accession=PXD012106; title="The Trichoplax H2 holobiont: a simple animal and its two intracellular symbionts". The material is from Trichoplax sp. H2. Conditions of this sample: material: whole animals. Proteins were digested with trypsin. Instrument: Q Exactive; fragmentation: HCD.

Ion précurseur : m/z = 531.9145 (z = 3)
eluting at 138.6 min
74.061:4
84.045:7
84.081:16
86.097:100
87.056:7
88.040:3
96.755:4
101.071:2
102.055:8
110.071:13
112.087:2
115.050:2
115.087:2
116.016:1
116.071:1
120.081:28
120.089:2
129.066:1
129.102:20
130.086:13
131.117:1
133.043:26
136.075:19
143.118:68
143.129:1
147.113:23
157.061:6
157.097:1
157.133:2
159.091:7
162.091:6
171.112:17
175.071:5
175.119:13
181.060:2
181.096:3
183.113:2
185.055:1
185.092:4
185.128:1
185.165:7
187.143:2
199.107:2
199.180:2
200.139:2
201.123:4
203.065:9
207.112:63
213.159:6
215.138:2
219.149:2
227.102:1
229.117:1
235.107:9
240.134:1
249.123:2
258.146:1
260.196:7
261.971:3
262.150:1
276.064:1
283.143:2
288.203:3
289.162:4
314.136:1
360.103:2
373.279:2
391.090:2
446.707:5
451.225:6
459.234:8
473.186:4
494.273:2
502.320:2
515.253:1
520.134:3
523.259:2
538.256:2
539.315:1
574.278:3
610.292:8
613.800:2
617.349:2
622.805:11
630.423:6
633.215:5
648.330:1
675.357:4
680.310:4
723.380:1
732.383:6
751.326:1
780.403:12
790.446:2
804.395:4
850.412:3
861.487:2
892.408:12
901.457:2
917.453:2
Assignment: SFDPTEHGLSSNFR
Probability correct: 0.99
Mods: none | Calculated monoisotopic mass: 1592.7219 Da | Precursor mass error: -0.2 ppm | Matched intensity: 44% | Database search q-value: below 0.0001 | From protein: Selenide, water dikinase (TRIADDRAFT_50357, B3S0L2) | Position in protein: 6-19 | Neutral mass: 1592.722 Da | Order taken from the database: S1-F2, T5-E6, S11-F13
Ions assigned: [(86.097, "immonium L/I"), (207.112, "a2"), (120.081, "immonium F"), (110.071, "immonium H"), (175.119, "y1"), (780.403, "y7"), (622.805, "y11++"), (235.107, "b2"), (459.234, "y8++"), (102.055, "immonium E"), (610.292, "y5"), (87.056, "immonium N"), (84.045, "immonium E-H2O"), (680.310, "y12++"), (74.061, "immonium T"), (88.040, "immonium D"), (574.278, "y10++"), (112.087, "immonium R-NH3"), (917.453, "y8"), (613.800, "y11-H2O++"), (523.259, "y4"), (240.134, "internal-GLS-H2O"), (314.136, "internal-DPT"), (723.380, "y6"), (258.146, "internal-GLS")]
Likely also present: GLC(cam)DDELIK (2+), giving y1 147.113, b2 171.112, y2 260.196, y3 373.279, y4 502.320, y5 617.349, y7 892.408